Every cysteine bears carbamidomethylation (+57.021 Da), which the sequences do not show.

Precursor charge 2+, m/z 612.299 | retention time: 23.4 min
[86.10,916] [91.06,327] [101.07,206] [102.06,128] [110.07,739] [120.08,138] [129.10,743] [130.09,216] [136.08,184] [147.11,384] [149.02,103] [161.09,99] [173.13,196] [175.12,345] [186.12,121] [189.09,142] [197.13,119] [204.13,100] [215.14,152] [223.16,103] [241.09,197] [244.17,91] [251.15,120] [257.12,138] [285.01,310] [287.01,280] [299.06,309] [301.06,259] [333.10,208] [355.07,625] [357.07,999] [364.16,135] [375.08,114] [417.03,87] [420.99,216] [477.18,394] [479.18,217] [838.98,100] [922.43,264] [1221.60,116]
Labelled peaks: 86.10 L/I immonium; 129.10 y1-H2O; 147.11 y1; 922.43 y8; 130.09 y1-NH3; 189.09 b2; 364.16 y3; 186.12 y2-H2O; 204.13 y2; 161.09 a2
Candidates, best first:
  TSLSDKDICGK (prob. 0.99)
Mods: only the fixed ones | Matched intensity: 29% | Measured neutral mass: 1222.583 Da

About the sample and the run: The sample originates from Schistosoma mansoni. Recorded for this sample: material: male posterior third (back end); time: adult, 45 days after mouse infection; sex: male. Peptides were produced with trypsin as the protease.